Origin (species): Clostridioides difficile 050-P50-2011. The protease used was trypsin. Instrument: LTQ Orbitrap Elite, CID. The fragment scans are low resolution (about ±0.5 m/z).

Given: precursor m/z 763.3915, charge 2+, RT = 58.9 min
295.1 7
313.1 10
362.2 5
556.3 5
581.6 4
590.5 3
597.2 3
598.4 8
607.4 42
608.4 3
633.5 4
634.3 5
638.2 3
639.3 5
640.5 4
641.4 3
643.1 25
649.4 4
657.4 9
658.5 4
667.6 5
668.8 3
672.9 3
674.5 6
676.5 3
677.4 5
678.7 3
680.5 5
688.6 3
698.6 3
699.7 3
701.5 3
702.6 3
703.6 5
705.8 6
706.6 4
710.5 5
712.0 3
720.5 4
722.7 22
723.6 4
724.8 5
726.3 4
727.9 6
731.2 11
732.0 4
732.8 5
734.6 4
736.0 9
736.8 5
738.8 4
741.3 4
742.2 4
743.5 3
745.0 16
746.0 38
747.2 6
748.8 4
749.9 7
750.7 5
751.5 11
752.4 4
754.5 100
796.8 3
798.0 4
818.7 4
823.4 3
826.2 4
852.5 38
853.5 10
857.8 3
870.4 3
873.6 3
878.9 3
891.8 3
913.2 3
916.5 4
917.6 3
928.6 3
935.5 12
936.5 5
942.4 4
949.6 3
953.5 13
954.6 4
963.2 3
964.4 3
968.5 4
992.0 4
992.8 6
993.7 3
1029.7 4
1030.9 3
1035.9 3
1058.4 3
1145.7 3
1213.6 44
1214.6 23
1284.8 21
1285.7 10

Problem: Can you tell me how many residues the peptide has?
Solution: 13 residues long.

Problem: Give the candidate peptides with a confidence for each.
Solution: QIAPYTPNFLM[Oxidation]SK
ID confidence: 95%

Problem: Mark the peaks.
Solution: b3 = 313.1, b5-NH3 = 556.3, y10-H2O²⁺ = 598.4, y10²⁺ = 607.4, y11²⁺ = 643.1, b6-NH3 = 657.4, b6-NH3 iso1 = 658.5, b6 = 674.5, prec-H2O²⁺ = 754.5, y7 = 852.5, y7 iso1 = 853.5, y8-H2O = 935.5, y8 = 953.5, y8 iso1 = 954.6, b10 = 1145.7, y10 = 1213.6, y10 iso1 = 1214.6, y11 = 1284.8, y11 iso1 = 1285.7

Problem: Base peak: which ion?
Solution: The identity of the m/z 754.5 peak is prec-H2O²⁺: the whole peptide after loss of water.